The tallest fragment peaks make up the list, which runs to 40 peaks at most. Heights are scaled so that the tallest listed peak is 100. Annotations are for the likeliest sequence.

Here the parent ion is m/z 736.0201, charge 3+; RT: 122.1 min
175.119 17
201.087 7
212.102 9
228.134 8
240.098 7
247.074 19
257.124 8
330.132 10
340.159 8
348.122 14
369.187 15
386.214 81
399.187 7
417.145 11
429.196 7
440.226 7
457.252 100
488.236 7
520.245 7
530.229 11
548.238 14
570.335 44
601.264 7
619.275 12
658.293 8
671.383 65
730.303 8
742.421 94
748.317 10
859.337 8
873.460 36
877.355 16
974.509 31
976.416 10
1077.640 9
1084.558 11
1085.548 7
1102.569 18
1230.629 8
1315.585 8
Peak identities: 175.119 = y1 +R, 386.214 = y3 +PN, 457.252 = y4 +A, 570.335 = y5 +L, 671.383 = y6 +T, 742.421 = y7 +A, 873.460 = y8 +M, 974.509 = y9 +T, 1102.569 = y10 +Q, 1230.629 = y11 +Q, 247.074 = b2 +MD, 348.122 = b3 +T, 548.238 = b5 +SL, 619.275 = b6 +A, 748.317 = b7 +E, 877.355 = b8 +E, 369.187 = y3-NH3, 440.226 = y4-NH3, 1084.558 = y10-H2O, 1085.548 = y10-NH3, 417.145 = b4-H2O, 530.229 = b5-H2O, 601.264 = b6-H2O, 730.303 = b7-H2O, 1315.585 = b12-H2O, 520.245 = a5, 201.087 = int AE, 212.102 = int PN, 228.134 = int VQ, 257.124 = int QQ, 330.132 = int AEE, 429.196 = int AEEV
Best candidate: MDTSLAEEVQQTMATLAPNR
Estimated confidence: confident
Modified residues: none
Molecular formula: C90H152N26O34S2
Mass error: -0.9 ppm
Intensity explained: 92%
Cleavages seen: 16 of 19
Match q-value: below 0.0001
Protein match: Isochorismate synthase EntC (entC, P0AEJ3)
Location: 1-20
Order not fixed by the main ion series: M1-D2, S4-L5, P18-N19

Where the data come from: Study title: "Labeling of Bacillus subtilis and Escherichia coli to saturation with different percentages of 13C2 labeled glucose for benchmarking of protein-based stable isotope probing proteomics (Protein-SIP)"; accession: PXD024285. Species listed for the study: Escherichia coli and Bacillus subtilis subsp. subtilis 6051-HGW. The protease here was trypsin. Instrument = Q Exactive Plus; fragmentation = HCD.